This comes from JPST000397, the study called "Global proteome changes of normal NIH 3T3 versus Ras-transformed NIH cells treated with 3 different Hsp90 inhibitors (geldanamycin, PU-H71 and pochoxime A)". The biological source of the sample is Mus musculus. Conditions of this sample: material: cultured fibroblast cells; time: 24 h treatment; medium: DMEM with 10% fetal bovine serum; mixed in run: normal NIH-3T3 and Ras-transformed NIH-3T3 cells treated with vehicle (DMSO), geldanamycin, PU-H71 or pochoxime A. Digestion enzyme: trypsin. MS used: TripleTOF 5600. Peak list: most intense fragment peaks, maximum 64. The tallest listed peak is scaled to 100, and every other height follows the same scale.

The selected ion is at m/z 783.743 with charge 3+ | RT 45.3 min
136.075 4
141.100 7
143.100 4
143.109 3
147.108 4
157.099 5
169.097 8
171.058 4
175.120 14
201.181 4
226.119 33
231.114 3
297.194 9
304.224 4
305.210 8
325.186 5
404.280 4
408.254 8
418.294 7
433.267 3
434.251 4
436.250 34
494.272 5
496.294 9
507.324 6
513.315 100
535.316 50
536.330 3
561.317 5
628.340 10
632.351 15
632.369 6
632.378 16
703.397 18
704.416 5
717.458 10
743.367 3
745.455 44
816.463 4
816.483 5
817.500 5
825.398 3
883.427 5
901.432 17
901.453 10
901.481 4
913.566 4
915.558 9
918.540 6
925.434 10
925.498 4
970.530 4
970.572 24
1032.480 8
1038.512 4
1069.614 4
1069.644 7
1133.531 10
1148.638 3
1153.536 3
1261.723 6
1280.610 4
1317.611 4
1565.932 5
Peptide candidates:
  (itraq8)-MVPIPAGVFTMGTDDPQIR [0.99]
Mods: an iTRAQ 8-plex tag on the N-terminus
Chemical formula: C97[13C]7H169N26[15N]O30S2
Bond coverage: 14 of 18
From protein: Formylglycine-generating enzyme (Sumf1, Q8R0F3)
Position in protein: 89-107
Protein's organism: Mus musculus
Measured neutral mass: 2348.207 Da
Order taken from the database: P5-A6, G12-T13, P16-I18
Assigned peaks: 175.120 is y1, 513.315 is y4, 628.340 is y5, 743.367 is y6, 901.432 is y8, 1032.480 is y9, 1133.531 is y10, 1280.610 is y11, 436.250 is b1, 535.316 is b2, 632.378 is b3, 745.455 is b4, 913.566 is b6, 970.572 is b7, 1069.644 is b8, 496.294 is y4-17, 883.427 is y8-18, 408.254 is a1, 507.324 is a2, 157.099 is GV internal, 169.097 is PA internal, 226.119 is PQ internal, 325.186 is PAGV internal